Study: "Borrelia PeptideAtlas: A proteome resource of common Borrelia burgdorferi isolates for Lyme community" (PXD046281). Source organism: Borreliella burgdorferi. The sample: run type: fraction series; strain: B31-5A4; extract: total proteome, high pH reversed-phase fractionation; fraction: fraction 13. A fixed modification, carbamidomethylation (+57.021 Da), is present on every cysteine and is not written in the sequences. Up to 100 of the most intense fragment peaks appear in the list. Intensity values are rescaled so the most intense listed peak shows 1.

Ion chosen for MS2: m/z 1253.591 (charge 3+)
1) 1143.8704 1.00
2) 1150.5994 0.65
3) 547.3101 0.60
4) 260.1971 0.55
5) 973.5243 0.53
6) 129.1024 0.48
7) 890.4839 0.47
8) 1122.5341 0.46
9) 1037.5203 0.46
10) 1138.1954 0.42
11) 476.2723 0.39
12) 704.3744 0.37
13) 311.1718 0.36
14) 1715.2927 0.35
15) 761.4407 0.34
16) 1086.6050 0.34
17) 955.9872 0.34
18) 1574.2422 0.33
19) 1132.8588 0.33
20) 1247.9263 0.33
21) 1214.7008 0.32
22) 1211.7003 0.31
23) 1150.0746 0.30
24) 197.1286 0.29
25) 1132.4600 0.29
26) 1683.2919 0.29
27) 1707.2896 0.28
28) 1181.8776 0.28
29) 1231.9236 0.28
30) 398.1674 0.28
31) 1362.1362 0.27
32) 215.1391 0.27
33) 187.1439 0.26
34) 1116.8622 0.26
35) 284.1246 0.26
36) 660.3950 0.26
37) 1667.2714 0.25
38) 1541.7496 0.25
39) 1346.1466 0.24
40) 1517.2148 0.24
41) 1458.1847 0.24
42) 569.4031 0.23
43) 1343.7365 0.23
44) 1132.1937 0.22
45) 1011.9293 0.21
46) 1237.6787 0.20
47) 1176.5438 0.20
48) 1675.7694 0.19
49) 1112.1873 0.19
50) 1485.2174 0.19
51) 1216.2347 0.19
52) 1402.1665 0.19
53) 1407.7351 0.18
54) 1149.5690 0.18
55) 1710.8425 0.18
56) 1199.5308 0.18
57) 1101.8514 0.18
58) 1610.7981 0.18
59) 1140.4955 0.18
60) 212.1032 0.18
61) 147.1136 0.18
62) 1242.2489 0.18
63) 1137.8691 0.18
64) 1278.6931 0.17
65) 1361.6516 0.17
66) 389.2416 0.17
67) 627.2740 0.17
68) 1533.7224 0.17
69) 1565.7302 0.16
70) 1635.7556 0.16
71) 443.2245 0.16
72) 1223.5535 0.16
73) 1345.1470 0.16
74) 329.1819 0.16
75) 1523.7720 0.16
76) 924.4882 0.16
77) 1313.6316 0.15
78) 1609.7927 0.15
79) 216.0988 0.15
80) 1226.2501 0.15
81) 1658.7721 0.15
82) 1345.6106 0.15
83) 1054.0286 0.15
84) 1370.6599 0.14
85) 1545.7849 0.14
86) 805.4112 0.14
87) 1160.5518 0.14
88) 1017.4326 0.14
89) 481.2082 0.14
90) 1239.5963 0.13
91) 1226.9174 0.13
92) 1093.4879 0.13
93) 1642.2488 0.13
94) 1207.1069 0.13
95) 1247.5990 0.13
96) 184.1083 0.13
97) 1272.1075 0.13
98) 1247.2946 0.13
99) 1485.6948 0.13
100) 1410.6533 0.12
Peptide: ITNPGENTQNFEDKSGDLSTSDEKIM(+15.99)ETIASELK as its M+1 isotope [65%]; or ITNPGEN(+0.98)TQNFEDKSGDLSTSDEKIM(+15.99)ETIASELK [15%]; or ITNPGENTQN(+0.98)FEDKSGDLSTSDEKIM(+15.99)ETIASELK [5%]; or ITNPGENTQ(+0.98)NFEDKSGDLSTSDEKIM(+15.99)ETIASELK [5%]
Fragment assignments under the best match: 1143.87 [y31³⁺], 1150.60 [y10], 547.31 [y5], 260.20 [y2], 973.52 [y9-CH4SO], 129.10 [y1-H2O], 890.48 [y8], 1037.52 [y9], 476.27 [y4], 704.37 [y12²⁺], 311.17 [b3-H2O], 1715.29 [y31²⁺], 761.44 [y7], 1086.61 [y10-CH4SO], 955.99 [y17²⁺], 1247.93 [parent-NH3³⁺+i], 1214.70 [y11-CH4SO], 1150.07 [y21²⁺+i], 197.13 [b2-H2O], 1683.29 [y31-CH4SO²⁺], 1181.88 [y32³⁺], 1231.92 [parent-CH4SO³⁺], 398.17 [internal NPGE], 215.14 [b2], 187.14 [a2], 284.12 [internal PGE], 660.40 [y6], 1343.74 [y12-CH4SO], 1675.77 [b15], 1402.17 [y25²⁺], 1407.74 [y12], 1149.57 [y21²⁺], 1710.84 [y15], 1199.53 [b11-NH3], 1610.80 [y14+i], 147.11 [y1], 1278.69 [y11], 389.24 [y3], 627.27 [internal PGENTQ], 1345.15 [y24²⁺], 329.18 [b3], 1609.79 [y14], 1345.61 [b12], 1545.78 [y14-CH4SO], 805.41 [y14²⁺], 1207.11 [y22²⁺], 1247.60 [parent-NH3³⁺]